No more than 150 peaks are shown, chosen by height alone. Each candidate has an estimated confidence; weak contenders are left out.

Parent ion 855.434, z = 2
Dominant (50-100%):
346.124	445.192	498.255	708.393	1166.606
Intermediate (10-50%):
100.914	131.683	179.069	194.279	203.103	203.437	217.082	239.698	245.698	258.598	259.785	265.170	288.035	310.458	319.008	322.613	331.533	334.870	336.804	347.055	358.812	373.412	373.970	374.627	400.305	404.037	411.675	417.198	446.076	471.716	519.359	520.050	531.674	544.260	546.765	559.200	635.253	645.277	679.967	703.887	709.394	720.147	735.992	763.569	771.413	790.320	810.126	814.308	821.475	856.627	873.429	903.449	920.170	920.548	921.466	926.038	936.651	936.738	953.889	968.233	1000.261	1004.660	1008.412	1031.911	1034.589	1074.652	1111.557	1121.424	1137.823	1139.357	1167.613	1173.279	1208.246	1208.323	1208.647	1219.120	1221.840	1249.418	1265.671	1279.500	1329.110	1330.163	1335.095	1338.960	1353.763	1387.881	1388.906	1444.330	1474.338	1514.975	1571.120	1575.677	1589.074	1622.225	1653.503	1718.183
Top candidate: TDVDASSNVLPITYSK - high, 90%
Chemical formula: C74H120N18O28 | Monoisotopic mass: 1708.8519 Da | Intensity explained: 14% | Bonds covered: 7 of 15 | Protein match: Pyruvate kinase (CHLRE_06g280950v5, A0A2K3DPM5) | Location: 130-145
Fragment matches: y6 at 708.393, y4 at 498.255, y7 at 821.475, b2 at 217.082, y6 iso1 at 709.394, y11 at 1208.647, y9 at 1034.589, b8 at 790.320, y8 at 920.548

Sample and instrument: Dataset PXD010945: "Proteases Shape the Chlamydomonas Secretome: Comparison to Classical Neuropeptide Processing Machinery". The sample was obtained from Chlamydomonas reinhardtii. Conditions of this sample: material: soluble secretome of mating gametes; extract: SDS-PAGE gel slice, tryptic digest. The enzyme used for digestion was trypsin. The peptides were measured on Orbitrap Fusion.